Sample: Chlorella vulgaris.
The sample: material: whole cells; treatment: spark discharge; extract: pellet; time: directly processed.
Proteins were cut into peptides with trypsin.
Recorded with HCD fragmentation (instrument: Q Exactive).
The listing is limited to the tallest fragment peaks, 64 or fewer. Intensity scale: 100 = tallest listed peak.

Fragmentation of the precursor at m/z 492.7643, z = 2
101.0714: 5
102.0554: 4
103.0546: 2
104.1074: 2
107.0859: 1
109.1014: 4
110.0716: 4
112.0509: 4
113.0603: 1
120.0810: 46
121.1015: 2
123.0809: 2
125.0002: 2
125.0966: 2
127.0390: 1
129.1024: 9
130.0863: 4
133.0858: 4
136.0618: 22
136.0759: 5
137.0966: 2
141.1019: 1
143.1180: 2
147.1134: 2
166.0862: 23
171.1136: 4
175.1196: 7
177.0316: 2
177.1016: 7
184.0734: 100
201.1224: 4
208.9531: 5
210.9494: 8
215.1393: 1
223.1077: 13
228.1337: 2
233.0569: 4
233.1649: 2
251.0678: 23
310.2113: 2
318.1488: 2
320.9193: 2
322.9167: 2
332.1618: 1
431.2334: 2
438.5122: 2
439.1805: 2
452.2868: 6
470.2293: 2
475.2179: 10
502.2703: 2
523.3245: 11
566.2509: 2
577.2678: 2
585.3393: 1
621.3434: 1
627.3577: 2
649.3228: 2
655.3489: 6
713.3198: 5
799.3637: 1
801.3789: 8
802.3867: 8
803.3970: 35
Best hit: LAM[Oxidation]VAFLGF (0.60); or LAM[Oxidation]VAFIGF (0.10)
Mass alone cannot separate the I and L versions.
Identified fragments, assuming the first:
mz,ion
120.0810,immonium F
166.0862,y1
223.1077,y2
332.1618,b3
431.2334,b4
502.2703,b5
585.3393,b6-CH4SO